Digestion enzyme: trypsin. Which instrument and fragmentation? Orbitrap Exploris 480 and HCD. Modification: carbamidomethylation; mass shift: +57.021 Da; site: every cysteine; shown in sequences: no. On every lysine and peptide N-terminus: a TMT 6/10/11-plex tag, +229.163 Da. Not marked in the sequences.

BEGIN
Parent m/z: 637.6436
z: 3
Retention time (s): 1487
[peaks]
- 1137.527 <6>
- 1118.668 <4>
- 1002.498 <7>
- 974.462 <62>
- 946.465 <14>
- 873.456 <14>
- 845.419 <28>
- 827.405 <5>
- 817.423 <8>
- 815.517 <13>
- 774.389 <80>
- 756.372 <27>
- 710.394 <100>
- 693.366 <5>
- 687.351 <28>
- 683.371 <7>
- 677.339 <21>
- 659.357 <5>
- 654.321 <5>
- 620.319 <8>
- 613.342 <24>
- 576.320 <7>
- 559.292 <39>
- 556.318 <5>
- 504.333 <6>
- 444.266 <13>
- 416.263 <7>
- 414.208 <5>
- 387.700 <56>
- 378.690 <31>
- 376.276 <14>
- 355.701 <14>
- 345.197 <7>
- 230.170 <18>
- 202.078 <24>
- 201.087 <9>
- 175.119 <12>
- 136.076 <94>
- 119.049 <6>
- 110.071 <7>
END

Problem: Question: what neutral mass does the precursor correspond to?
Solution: Multiplying (m/z − 1.00728) by 3 gives a neutral mass of 1909.909 Da.

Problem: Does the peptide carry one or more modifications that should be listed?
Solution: Yes, the peptide has oxidation on M12.

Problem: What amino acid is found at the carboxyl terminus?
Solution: It is arginine (R).

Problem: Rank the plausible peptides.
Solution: DVDQSAEYPGGM[Oxidation]GALR
Assignment confidence: 0.99

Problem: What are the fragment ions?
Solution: y1 (175.12); y4 (416.26); y6 (620.32); y7 (677.34); y8++ (387.70); b1 (345.20); b2 (444.27); b3 (559.29); b4 (687.35); b5 (774.39); b6 (845.42); b7 (974.46); b8 (1137.53); y6-CH4SO (556.32); y7-CH4SO (613.34); y8-CH4SO (710.39); y8-CH4SO++ (355.70); y9-CH4SO (873.46); y10-CH4SO (1002.50); b5-H2O (756.37); b6-H2O (827.41); a4 (659.36); a6 (817.42); a7 (946.47); AE internal (201.09); Imm-Y (136.08); intact tag (230.17)

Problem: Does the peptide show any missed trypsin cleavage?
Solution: None present.

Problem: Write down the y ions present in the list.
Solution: y1, y4, y6, y7 and y8.

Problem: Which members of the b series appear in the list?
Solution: b1, b2, b3, b4, b5, b6, b7 and b8.

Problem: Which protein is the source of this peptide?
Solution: TonB family protein (EU348_01930, A0A411DI79, Chryseobacterium indologenes), residues 181 to 196 (not unique: other genes encoding it, 2).